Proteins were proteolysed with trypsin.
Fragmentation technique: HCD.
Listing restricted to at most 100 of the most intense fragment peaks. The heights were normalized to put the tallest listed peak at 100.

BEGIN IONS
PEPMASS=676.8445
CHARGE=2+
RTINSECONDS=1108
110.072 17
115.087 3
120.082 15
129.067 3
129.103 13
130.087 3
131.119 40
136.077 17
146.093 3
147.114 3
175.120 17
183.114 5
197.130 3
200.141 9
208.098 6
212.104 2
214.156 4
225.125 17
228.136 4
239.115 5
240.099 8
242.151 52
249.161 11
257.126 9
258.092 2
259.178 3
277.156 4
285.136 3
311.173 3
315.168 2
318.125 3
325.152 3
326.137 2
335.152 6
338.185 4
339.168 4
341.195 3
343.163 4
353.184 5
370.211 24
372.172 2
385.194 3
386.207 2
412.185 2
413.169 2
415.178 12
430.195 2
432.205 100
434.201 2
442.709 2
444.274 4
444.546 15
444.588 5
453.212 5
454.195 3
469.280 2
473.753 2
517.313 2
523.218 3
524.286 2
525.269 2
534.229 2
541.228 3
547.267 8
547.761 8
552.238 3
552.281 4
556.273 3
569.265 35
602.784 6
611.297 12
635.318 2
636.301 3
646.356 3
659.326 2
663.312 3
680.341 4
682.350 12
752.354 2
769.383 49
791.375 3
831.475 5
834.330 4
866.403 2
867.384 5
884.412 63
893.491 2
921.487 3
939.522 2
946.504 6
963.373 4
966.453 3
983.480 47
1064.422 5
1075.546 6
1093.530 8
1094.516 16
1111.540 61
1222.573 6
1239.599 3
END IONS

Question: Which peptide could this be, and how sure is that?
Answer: LQQVDSLHPC(+57.02)R (99%)

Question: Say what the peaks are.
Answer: H immonium (110.072) | y1 (175.120) | int QV-28 (200.141) | a2 (214.156) | b2-17 (225.125) | int QV (228.136) | b2 (242.151) | int QQ (257.126) | int PC(+57.02) (258.092) | y2-17 (318.125) | y2 (335.152) | int SLH (338.185) | int QVD (343.163) | b3-17 (353.184) | b3 (370.211) | y6(2+) (385.194) | y3-17 (415.178) | int QVDS (430.195) | y3 (432.205) | y7(2+) (442.709) | int DSLH (453.212) | b4 (469.280) | y9-18(2+) (547.267) | y9-17(2+) (547.761) | y4-17 (552.238) | y9(2+) (556.273) | y4 (569.265) | y10-18(2+) (611.297) | y5 (682.350) | y6-17 (752.354) | y6 (769.383) | y7-18 (866.403) | y7-17 (867.384) | y7 (884.412) | a8 (893.491) | b8 (921.487) | y8-17 (966.453) | y8 (983.480) | y9-18 (1093.530) | y9-17 (1094.516) | y9 (1111.540) | y10-17 (1222.573) | y10 (1239.599)